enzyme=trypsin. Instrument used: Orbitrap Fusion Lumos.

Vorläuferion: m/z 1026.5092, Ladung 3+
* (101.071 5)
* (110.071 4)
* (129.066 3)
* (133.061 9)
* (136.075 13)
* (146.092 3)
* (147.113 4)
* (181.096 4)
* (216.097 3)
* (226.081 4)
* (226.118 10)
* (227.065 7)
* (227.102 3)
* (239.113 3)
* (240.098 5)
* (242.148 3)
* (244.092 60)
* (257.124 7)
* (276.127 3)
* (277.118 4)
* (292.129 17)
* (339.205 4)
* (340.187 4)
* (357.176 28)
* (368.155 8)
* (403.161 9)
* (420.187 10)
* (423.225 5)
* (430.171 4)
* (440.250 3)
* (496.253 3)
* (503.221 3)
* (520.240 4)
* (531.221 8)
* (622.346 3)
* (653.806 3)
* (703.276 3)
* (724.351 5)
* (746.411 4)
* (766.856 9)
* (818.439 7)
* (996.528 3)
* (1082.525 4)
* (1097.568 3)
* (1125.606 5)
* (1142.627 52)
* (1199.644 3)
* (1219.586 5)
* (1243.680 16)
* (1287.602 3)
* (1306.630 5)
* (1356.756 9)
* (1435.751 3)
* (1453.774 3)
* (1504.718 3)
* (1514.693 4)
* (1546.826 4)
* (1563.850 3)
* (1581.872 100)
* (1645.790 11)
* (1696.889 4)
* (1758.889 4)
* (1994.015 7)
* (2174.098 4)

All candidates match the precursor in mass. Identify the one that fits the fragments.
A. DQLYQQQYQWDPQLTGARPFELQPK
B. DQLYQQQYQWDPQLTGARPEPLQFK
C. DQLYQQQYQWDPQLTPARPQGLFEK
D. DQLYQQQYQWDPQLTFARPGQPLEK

(C)

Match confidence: firm
Peak assignments: 101.071 [Q immonium], 136.075 [Y immonium], 147.113 [y1+], 216.097 [a2+], 226.081 [b2-H2O+], 226.118 [int(PQ)], 227.065 [b2-NH3+], 242.148 [int(QL)], 244.092 [b2+], 257.124 [int(QQ)], 277.118 [int(FE)], 292.129 [int(YQ)], 339.205 [int(PQL)], 357.176 [b3+], 420.187 [int(YQQ)], 423.225 [y3+], 430.171 [int(QWD)], 440.250 [int(PQLT)], 520.240 [b4+], 622.346 [y11++], 818.439 [y7+], 1125.606 [y10-NH3+], 1142.627 [y10+], 1243.680 [y11+], 1356.756 [y12+], 1563.850 [y14-H2O+], 1581.872 [y14+], 1696.889 [y15+], 1994.015 [y17-NH3+], 2174.098 [y18+]